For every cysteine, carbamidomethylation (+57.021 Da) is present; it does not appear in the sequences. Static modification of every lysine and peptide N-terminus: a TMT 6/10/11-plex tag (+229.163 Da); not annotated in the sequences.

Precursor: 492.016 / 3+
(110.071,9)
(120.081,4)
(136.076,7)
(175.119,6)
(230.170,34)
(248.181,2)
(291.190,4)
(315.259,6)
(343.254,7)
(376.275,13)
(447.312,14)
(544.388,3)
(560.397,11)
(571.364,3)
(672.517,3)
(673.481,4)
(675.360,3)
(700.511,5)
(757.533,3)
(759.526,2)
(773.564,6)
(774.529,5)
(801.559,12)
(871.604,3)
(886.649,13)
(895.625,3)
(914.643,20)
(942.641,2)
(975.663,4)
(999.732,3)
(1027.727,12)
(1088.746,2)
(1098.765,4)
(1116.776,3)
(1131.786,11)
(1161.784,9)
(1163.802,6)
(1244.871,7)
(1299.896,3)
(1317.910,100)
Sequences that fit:
- IKTLIAK (0.99)
PTMs: only the fixed ones | Bond coverage: 6 of 6 | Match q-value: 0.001 | Protein: Pleckstrin homology domain-containing family A member 6 (PLEKHA6, Q9Y2H5) | Neutral mass: 1473.026 Da
Fragment annotation:
cleaved tag 230.17
a1 315.26
b1 343.25
y1 376.28
y2 447.31
y3 560.40
a2 672.52
y4 673.48
b2 700.51
a3 773.56
y5 774.53
b3 801.56
a4 886.65
b4 914.64
a5 999.73
b5 1027.73
b6 1098.77
y6 1131.79

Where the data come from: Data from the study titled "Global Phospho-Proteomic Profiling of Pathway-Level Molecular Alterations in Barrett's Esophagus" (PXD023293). Species of origin: Homo sapiens. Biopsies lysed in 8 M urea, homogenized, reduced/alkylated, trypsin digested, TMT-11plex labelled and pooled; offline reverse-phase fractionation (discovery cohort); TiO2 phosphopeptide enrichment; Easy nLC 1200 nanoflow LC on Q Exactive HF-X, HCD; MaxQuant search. Experimental condition: material: esophageal biopsy; multiplexed: Barrett's esophagus, paired adjacent normal and non-Barrett's control biopsies. Protein digestion was performed with trypsin. The experiment used Q Exactive HF-X as its mass spectrometer. These are deconvoluted peaks, so an ion of higher charge, the precursor included, can appear at its 1+ m/z.